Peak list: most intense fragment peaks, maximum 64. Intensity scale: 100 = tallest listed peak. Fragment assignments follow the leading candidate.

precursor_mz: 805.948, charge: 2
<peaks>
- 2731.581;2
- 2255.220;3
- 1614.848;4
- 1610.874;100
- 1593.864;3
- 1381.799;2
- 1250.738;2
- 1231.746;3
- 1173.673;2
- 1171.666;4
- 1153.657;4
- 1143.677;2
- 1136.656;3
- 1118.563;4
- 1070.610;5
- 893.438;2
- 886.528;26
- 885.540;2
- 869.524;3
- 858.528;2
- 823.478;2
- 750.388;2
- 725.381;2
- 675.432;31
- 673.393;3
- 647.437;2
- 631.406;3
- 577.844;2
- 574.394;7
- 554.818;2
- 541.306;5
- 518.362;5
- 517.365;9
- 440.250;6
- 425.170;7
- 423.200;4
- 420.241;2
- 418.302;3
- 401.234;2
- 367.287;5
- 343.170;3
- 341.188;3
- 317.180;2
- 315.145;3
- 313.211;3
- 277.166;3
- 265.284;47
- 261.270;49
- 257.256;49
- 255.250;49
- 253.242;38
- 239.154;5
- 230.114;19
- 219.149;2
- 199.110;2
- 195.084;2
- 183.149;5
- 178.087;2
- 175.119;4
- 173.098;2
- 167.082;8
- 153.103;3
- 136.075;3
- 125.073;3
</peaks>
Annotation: y2 +PN at 230.114, y4 +PL at 440.250, y5 +T at 541.306, y7 +PS at 725.381, b1 +[TMTpro]-L at 418.302, b2 +V at 517.365, b3 +G at 574.394, b4 +T at 675.432, b6 +PN at 886.528, b8 +PS at 1070.610, b9 +T at 1171.666, b11 +PL at 1381.799, b9-H2O at 1153.657, a4 at 647.437
Interpretation: [TMTpro]-LVGTPNPSTPLPN
Match confidence: good
Alternatives: none
Modified residues: a TMTpro tag on the N-terminus | Formula: C66[13C]7H120N16[15N]2O22 | Calculated monoisotopic mass: 1609.9000 Da | Share of listed intensity explained: 21% | Cleavages seen: 8 of 12 | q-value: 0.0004 | Cleavage: one end was not made by the enzyme

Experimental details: Species: Cricetulus griseus. The sample: run type: fraction series; strain: CHO-K1 GS; material: cells; extract: tryptic peptides, high pH reversed-phase fraction; fraction: fraction 3. Cleaved with trypsin. Instrument: timsTOF Pro.